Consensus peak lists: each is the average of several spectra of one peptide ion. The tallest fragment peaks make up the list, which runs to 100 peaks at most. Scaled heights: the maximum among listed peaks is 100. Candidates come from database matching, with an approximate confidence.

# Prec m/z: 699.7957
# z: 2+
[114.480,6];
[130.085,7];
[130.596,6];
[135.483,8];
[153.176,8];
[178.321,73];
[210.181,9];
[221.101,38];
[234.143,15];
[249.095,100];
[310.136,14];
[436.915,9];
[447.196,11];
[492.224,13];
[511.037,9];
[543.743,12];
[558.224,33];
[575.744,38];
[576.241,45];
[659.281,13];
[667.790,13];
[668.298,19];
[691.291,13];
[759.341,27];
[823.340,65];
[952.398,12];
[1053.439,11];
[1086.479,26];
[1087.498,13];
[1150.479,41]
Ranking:
#1 Q(-17.03)HPTEPSM(+15.99)EESK, 99%
Mods: cyclisation to pyroglutamate on Q1 and oxidation on M8 | Chemical formula: C57H87N15O24S
Interpreted peaks:
130.09 y1-NH3
221.10 a2
234.14 y2
249.10 b2
447.20 b4
492.22 y4
543.74 y10-CH4SO++
558.22 b5-H2O
575.74 y10++
576.24 b5
667.79 precursor-CH4SO++
668.30 precursor-CH4SO++ iso1
691.29 precursor-NH3++
759.34 y7-CH4SO
823.34 y7
952.40 y8
1053.44 y9
1086.48 y10-CH4SO
1087.50 y10-CH4SO iso1
1150.48 y10

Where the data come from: The analysed material came from Escherichia coli. Fragmentation type: HCD.